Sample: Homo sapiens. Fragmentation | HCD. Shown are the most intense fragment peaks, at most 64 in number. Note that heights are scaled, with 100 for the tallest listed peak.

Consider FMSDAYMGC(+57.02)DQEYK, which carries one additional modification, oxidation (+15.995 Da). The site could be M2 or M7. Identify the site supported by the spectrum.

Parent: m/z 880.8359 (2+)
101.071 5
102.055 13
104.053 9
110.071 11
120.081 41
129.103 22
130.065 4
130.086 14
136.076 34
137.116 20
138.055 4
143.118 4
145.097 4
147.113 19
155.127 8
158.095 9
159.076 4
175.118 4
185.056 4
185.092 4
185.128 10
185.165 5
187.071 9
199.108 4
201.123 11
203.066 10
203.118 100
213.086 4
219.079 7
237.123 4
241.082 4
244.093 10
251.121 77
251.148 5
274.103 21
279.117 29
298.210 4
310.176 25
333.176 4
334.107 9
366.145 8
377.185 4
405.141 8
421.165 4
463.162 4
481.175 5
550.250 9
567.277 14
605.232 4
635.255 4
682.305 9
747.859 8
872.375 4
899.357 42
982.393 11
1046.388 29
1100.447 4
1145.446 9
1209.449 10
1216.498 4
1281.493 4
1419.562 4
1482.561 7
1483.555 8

Placement on M7 fits b_2 at 279.117, y_8 at 1046.388 and y_9 at 1209.449; placement on M2 does not. So it is M7: FMSDAYM(+15.99)GC(+57.02)DQEYK.

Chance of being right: 0.99
Assigned peaks: 147.11 (y_1), 310.18 (y_2), 567.28 (y_4), 682.31 (y_5), 899.36 (y_7), 1046.39 (y_8), 1209.45 (y_9), 605.23 (y_9^2), 1482.56 (y_12), 279.12 (b_2), 366.15 (b_3), 481.18 (b_4), 129.10 (y_1-H2O), 130.09 (y_1-NH3), 550.25 (y_4-NH3), 982.39 (y_8-CH4SO), 1216.50 (y_10-CH4SO), 463.16 (b_4-H2O), 251.12 (a_2), 159.08 (internal-DA-CO), 185.06 (internal-SD-H2O), 187.07 (internal-DA), 203.07 (internal-SD), 219.08 (internal-MS), 244.09 (internal-DQ), 274.10 (internal-SDA), 334.11 (internal-MSD), 405.14 (internal-MSDA), 101.07 (imm. Q), 102.06 (imm. E), 104.05 (imm. M), 120.08 (imm. F), 136.08 (imm. Y), 1483.56 (y_12 iso1)